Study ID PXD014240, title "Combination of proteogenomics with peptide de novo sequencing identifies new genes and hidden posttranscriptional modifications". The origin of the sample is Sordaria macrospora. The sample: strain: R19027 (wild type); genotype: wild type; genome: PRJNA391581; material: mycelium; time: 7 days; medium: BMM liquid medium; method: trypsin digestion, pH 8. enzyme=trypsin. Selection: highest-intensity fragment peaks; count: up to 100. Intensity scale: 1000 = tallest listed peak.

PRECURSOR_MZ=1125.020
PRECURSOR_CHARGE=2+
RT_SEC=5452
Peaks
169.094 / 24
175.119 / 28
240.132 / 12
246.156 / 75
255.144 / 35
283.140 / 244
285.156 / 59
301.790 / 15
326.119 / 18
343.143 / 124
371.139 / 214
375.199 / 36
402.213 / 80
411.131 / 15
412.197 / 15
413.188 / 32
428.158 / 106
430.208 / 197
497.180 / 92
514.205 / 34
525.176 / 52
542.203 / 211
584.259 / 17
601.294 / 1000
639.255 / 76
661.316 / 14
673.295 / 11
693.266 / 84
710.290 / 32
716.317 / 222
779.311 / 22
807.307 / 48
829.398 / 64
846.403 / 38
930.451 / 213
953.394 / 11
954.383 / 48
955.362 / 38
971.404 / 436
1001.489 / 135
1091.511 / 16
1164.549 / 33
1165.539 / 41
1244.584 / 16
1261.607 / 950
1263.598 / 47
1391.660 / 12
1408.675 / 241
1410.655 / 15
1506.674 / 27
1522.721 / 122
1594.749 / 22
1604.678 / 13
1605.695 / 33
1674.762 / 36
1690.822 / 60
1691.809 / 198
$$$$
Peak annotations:
- y1 +R, 175.119
- y2 +A, 246.156
- y3 +E, 375.199
- y5 +PE, 601.294
- y6 +D, 716.317
- y7 +I, 829.398
- y8 +T, 930.451
- y9 +A, 1001.489
- y10 +Y, 1164.549
- y11 +P, 1261.607
- y12 +F, 1408.675
- y13 +N, 1522.721
- y11-NH3, 1244.584
- b3-NH3, 371.139
- b4-NH3, 428.158
- b5-NH3, 542.203
- b6-NH3, 639.255
- b7-NH3, 710.290
- b9-NH3, 971.404
- internal NPA, 283.140
- internal NLG, 285.156
- internal PANF, 430.208
- internal PYATID, 661.316
Plausible peptides: {"C[+57.0215]NLGNPANFPYATIDPEEAR": 0.99}
PTMs: carbamidomethylation on C1; Formula: C97H145N27O33S; Calculated monoisotopic mass: 2248.0219 Da; Intensity explained: 77%; From protein: Obg-like ATPase 1 (SMACR_04940, A0A8S8ZFH1); Position in protein: 250-269; Neutral mass: 2248.025 Da